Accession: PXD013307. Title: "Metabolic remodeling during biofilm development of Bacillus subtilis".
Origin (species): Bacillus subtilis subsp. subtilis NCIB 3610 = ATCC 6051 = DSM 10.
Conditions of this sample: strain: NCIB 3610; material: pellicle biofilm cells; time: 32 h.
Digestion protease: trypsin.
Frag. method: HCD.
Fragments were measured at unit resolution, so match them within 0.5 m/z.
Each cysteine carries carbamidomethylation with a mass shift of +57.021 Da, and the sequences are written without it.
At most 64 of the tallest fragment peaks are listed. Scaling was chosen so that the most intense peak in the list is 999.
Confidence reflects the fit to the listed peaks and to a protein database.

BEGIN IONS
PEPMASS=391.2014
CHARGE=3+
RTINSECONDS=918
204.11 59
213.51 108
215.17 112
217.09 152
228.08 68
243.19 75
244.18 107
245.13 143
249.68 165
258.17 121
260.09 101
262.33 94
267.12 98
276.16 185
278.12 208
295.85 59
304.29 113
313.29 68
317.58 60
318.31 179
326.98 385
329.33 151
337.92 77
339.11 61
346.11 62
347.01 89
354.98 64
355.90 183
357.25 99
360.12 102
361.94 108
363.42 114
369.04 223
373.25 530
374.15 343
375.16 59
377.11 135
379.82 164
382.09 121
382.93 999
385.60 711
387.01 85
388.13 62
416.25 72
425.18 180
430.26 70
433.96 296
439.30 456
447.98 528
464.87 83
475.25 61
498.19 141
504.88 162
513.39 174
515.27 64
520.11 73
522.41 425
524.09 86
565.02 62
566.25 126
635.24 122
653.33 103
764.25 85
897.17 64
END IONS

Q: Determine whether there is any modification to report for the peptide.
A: No, none to report.

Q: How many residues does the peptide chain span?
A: A total of 9 residues.

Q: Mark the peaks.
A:
244.18	b2
258.17	b4++ or y6+++
278.12	y2
326.98	b5++
329.33	y5++
373.25	y3-H2O
385.60	prec-H2O+++
387.01	y6++
447.98	b7++
464.87	y7++
513.39	b8++ or y8-H2O++
515.27	b4
520.11	y4
522.41	y8++

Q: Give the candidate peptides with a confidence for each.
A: {"KDRDHELMK": "almost certain"}

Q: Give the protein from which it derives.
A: Histidine--tRNA ligase (hisS, O32039), residues 211 to 219.

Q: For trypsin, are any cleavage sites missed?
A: Cleavage was missed after K1 and R3, for a total of 2.

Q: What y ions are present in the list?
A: y2, y4, y5, y6, y7 and y8.